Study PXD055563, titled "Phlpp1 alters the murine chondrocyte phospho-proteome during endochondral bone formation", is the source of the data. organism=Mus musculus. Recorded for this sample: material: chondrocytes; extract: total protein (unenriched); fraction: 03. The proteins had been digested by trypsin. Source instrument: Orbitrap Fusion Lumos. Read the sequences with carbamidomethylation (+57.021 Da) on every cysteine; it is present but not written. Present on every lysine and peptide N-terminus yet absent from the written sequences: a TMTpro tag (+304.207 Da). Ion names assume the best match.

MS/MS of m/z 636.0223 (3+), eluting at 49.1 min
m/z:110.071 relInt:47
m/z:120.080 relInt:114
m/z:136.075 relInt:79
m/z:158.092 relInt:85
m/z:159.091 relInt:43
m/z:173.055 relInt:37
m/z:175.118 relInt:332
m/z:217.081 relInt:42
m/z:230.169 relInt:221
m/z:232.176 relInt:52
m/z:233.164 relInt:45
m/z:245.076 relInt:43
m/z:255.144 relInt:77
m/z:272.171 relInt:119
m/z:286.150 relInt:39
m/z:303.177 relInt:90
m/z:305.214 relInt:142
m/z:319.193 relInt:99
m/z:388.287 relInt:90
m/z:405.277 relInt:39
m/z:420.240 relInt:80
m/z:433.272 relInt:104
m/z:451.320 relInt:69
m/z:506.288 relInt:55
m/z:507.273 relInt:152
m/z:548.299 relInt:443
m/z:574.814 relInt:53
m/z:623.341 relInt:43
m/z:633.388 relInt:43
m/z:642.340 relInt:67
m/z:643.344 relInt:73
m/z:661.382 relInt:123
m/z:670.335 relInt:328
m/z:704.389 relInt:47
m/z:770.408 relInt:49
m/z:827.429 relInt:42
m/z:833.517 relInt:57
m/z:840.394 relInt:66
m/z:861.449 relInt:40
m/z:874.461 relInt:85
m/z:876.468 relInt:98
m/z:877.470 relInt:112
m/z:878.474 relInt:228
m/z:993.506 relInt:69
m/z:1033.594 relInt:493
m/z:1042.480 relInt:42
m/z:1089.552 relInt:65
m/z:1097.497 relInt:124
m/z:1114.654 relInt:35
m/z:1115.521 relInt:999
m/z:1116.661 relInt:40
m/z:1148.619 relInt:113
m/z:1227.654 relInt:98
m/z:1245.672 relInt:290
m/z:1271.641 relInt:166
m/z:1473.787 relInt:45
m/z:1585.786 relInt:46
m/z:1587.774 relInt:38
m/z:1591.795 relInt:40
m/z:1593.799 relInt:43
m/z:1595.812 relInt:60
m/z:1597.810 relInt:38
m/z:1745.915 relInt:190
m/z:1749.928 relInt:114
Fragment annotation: y1 = 175.118 | y2 = 272.171 | y4 = 833.517 | y6 = 1033.594 | y7 = 1148.619 | y7^2 = 574.814 | y8 = 1245.672 | y8^2 = 623.341 | y10 = 1473.787 | b1 = 433.272 | b2 = 548.299 | b3 = 661.382 | y1-NH3 = 158.092 | y2-NH3 = 255.144 | y8-H2O = 1227.654 | a1 = 405.277 | a3 = 633.388 | cleaved tag = 305.214
Sequences that fit:
* QDLPN[+0.9840]AEEKPR: 0.99
Modifications: deamidation on N5; Elemental formula: C70[13C]14H138N18[15N]4O27; Error: -0.1 ppm; Share of listed intensity explained: 36%; Backbone bonds with an ion: 8 of 10; Protein match: Heat shock protein 105 kDa (Hsph1, Q61699); Protein positions: 186-196; Organism: Mus musculus; Precursor neutral mass: 1905.045 Da; Residues the ladder does not order: A6-E7, E8-K9